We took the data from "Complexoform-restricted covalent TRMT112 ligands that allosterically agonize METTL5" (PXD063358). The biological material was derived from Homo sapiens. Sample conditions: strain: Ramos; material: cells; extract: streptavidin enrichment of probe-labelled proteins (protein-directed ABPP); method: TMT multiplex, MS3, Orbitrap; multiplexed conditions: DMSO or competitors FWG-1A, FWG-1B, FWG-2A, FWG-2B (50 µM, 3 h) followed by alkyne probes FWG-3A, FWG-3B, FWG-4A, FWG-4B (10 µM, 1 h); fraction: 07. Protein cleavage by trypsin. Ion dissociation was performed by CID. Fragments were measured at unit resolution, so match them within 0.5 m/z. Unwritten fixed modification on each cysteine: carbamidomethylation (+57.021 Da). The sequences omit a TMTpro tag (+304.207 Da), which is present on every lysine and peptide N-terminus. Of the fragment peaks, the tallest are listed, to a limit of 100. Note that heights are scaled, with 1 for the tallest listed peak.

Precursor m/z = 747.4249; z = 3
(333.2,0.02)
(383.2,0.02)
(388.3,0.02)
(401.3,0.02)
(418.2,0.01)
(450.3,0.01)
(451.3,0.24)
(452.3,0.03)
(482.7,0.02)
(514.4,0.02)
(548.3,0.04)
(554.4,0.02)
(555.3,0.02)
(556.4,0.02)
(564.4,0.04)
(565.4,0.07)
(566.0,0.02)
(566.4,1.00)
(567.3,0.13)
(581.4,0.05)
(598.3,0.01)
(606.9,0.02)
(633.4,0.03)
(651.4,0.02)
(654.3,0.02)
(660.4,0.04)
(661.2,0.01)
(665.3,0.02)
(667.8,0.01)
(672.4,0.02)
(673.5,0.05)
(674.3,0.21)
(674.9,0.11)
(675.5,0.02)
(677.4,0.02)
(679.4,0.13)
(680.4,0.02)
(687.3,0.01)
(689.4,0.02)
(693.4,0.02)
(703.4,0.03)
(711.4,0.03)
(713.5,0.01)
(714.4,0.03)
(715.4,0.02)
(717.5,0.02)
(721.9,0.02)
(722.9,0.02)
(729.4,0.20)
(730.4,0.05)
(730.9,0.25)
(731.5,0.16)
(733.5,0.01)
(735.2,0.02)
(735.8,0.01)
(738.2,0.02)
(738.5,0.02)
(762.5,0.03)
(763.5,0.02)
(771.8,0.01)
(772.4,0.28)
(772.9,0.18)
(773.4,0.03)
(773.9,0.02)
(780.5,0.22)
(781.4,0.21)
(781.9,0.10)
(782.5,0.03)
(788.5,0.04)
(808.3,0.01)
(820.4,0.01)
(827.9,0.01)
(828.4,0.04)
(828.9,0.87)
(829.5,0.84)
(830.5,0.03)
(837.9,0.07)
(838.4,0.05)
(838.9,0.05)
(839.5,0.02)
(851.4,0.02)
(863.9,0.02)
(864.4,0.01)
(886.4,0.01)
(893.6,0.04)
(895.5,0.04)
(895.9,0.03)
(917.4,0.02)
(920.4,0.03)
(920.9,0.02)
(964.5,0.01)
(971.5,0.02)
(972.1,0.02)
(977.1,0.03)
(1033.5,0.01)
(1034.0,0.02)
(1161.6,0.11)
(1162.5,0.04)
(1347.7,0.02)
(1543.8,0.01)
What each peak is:
y(1) +K	451.3
y(2) +D	566.4
y(3) +I	679.4
y(4) +T	780.5
y(5) +I	893.6
b(5)	788.5
b(6) +E	917.4
b(8) +DE	1161.6
b(8) 2+	581.4
b(9) +W	1347.7
b(9) 2+	674.3
b(10) 2+ +I	730.9
b(12) 2+ +TI	837.9
b(13) 2+ +D	895.5
y(2)-H2O	548.3
y(4)-H2O	762.5
b(11)-H2O 2+	772.4
b(12)-H2O 2+	828.9
y(1) iso1	452.3
y(2) iso1	567.3
y(3) iso1	680.4
y(4)-H2O iso1	763.5
b(8) iso1	1162.5
Best match: LSGLIEDEWITIDK - 99%
Elemental formula: C90[13C]14H168N18[15N]4O31; Calculated monoisotopic mass: 2239.2597 Da; Precursor error: -3.0 ppm; Backbone bonds with an ion: 8 of 13; Protein match: tRNA (guanosine(18)-2'-O)-methyltransferase TARBP1 (TARBP1, Q13395); Observed mass: 2239.253 Da